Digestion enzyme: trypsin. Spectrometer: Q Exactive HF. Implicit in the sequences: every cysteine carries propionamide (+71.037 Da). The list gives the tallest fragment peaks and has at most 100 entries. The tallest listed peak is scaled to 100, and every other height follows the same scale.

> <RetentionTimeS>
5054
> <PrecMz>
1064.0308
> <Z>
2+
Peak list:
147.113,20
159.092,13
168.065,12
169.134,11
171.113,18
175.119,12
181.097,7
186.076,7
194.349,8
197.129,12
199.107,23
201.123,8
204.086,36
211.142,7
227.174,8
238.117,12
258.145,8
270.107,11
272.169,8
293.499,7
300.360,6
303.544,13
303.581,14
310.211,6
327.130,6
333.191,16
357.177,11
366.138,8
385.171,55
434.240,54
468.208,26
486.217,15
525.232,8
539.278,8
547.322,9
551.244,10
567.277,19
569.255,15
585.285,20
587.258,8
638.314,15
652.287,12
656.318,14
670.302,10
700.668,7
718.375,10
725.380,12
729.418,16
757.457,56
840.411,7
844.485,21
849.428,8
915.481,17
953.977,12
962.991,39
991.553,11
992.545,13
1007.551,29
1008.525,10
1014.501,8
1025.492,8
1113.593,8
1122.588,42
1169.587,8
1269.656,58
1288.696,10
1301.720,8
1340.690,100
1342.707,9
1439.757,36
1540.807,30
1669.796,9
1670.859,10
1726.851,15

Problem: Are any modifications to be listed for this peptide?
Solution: No reportable modification.

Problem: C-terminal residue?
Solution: K, lysine.

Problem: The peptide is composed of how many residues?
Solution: The peptide is 19 residues long.

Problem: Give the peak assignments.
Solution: 147.113 [y1 +K], 333.191 [y2 +W], 434.240 [y3 +T], 547.322 [y4 +I], 757.457 [y6 +PL], 844.485 [y7 +S], 1007.551 [y8 +Y], 1122.588 [y9 +D], 1269.656 [y10 +F], 1340.690 [y11 +A], 1439.757 [y12 +V], 1540.807 [y13 +T], 1726.851 [y15 +GE], 962.991 [y17(2+) +PT], 587.258 [b6], 953.977 [y17-H2O(2+)], 569.255 [b6-H2O], 670.302 [b7-H2O], 840.411 [b9-H2O], 171.113 [internal-VA], 181.097 [internal-TP-H2O], 199.107 [internal-TP], 201.123 [internal-TV], 211.142 [internal-PL], 227.174 [internal-LI], 357.177 [internal-TPTG], 385.171 [internal-PTGE], 486.217 [internal-PTGET], 585.285 [internal-PTGETV], 159.092 [imm. W]

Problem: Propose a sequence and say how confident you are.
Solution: {"TTPTGETVAFDYSPLITWK": 0.99}

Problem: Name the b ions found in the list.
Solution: b6.

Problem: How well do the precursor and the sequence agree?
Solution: The m/z calculates to 1064.0359, so the error is -4.8 ppm.

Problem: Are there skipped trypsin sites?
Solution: There are none.

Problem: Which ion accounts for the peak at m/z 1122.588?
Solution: m/z 1122.588 is assigned as y9, that is, the last 9 residues (DYSPLITWK), charge 1+.